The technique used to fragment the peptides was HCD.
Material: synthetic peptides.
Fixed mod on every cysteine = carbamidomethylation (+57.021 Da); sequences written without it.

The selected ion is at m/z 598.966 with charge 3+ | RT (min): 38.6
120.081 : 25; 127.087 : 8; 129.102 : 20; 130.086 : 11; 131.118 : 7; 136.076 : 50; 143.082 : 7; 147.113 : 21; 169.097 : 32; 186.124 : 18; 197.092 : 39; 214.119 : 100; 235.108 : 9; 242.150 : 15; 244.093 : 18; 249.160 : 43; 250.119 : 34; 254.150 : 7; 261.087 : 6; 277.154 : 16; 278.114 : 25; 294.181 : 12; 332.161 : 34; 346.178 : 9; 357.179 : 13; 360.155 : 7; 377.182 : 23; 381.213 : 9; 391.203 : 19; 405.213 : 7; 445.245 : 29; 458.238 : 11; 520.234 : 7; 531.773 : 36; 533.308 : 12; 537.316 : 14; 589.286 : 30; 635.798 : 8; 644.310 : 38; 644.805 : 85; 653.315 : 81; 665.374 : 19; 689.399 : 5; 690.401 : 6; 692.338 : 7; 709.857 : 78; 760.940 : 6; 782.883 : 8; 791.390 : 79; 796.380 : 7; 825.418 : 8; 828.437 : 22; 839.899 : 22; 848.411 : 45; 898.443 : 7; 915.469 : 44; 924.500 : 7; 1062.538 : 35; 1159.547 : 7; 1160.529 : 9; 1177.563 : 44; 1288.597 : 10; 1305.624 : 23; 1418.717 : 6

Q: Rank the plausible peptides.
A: VNYLQDFSYQRSFK, confident, 99%

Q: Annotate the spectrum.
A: 147.113: y1 | 294.181: y2 | 381.213: y3 | 537.316: y4 | 665.374: y5 | 828.437: y6 | 915.469: y7 | 458.238: y7(2+) | 1062.538: y8 | 531.773: y8(2+) | 1177.563: y9 | 589.286: y9(2+) | 1305.624: y10 | 653.315: y10(2+) | 1418.717: y11 | 709.857: y11(2+) | 791.390: y12(2+) | 848.411: y13(2+) | 214.119: b2 | 377.182: b3 | 129.102: y1-H2O | 130.086: y1-NH3 | 277.154: y2-NH3 | 898.443: y7-NH3 | 1159.547: y9-H2O | 1160.529: y9-NH3 | 1288.597: y10-NH3 | 644.310: y10-H2O(2+) | 644.805: y10-NH3(2+) | 782.883: y12-NH3(2+) | 839.899: y13-NH3(2+) | 197.092: b2-NH3 | 360.155: b3-NH3 | 186.124: a2 | 235.108: int. FS | 242.150: int. LQ | 244.093: int. QD | 250.119: int. NY-CO | 278.114: int. NY | 357.179: int. LQD | 405.213: int. YLQ | 120.081: imm F | 136.076: imm Y